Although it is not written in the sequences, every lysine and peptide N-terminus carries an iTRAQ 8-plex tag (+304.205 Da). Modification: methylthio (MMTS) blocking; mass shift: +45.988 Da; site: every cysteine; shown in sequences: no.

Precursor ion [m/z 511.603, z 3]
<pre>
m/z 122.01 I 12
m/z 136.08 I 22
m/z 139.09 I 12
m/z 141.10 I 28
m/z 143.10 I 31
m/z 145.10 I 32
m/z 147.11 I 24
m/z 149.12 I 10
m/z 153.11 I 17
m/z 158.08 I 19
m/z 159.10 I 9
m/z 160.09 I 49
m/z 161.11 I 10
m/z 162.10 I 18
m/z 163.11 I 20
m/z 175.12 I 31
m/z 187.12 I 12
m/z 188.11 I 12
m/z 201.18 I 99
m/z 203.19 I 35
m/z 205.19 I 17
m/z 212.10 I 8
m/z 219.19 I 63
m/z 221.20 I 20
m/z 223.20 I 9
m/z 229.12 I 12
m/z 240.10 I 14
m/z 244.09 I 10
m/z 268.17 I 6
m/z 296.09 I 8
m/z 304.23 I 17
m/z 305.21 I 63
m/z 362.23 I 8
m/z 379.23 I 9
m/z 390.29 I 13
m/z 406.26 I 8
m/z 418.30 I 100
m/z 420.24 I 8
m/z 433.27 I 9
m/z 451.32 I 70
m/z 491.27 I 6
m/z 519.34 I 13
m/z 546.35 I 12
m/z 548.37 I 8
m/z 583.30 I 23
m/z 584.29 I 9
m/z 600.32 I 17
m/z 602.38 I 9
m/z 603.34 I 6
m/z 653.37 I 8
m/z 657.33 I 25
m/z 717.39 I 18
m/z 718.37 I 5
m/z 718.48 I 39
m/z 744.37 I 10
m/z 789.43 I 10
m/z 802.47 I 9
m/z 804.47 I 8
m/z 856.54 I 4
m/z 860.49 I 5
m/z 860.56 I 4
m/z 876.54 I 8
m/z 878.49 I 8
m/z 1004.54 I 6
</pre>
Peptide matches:
1) IQQDSGCK [0.99]
Molecular formula: C49[13C]14H109N17[15N]2O20S2
Backbone bonds with an ion: 6 of 7
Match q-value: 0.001
Protein match: Far upstream element-binding protein 2 (KHSRP, Q92945)
Species: Homo sapiens
Observed mass: 1531.787 Da
Order not fixed by the main ion series: Q3-D4
Peak identities: {"305.21": "whole tag", "390.29": "a1", "418.30": "b1", "451.32": "y1", "546.35": "b2", "583.30": "y2-NH3", "600.32": "y2", "657.33": "y3", "744.37": "y4", "789.43": "b4"}

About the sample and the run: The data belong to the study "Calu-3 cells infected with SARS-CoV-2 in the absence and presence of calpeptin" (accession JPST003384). Sample from Homo sapiens. Sample conditions: strain: Calu-3; material: cells. For digestion, trypsin was used. Tandem mass spectra were obtained on TripleTOF 5600.